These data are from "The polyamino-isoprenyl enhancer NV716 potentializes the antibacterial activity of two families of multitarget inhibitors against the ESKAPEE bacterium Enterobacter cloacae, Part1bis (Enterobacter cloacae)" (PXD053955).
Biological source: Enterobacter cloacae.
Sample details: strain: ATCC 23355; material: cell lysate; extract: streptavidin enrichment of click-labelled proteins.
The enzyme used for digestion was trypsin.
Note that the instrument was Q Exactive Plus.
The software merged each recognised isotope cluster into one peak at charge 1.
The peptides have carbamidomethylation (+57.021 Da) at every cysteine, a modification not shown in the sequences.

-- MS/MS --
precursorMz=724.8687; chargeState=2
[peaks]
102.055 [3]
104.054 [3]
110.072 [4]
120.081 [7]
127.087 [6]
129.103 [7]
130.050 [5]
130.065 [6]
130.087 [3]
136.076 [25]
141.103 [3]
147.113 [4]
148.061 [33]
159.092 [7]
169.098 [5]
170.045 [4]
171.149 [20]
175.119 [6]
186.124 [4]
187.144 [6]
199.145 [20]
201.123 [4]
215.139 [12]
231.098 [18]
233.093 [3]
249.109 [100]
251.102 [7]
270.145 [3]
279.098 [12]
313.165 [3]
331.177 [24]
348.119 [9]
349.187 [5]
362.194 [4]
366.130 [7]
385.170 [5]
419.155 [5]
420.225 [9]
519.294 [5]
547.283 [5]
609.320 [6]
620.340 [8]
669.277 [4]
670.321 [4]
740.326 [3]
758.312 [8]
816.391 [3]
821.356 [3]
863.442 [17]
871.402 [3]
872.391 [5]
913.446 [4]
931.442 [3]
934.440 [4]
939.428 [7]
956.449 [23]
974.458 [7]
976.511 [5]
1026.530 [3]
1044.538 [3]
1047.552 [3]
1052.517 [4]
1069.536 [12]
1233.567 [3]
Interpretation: VVMGEK(carb)EGTLITE [probable]
Modifications: carbamylation on K6 | Molecular formula: C61H105N15O23S | Calculated monoisotopic mass: 1447.7228 Da | Precursor error: +0.0 ppm | Matched intensity: 49% | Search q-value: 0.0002 | Source protein: Uridylate kinase (pyrH, A0ABD0BVX8) | Protein positions: 229-241 | Residues the ladder does not order: M3-E7, G8-T9
Peak identities: 249.109 y2+, 148.061 y1+, 956.449 b9-H2O+, 199.145 b2+, 171.149 a2+, 231.098 y2-H2O+, 1069.536 b10-H2O+, 215.139 int(TL), 974.458 b9+, 187.144 int(TL-CO), 130.050 y1-H2O+, 670.321 b6-NH3+, 362.194 y3+, 104.054 immonium M, 102.055 immonium E, 1233.567 y11-NH3+, 816.391 b7+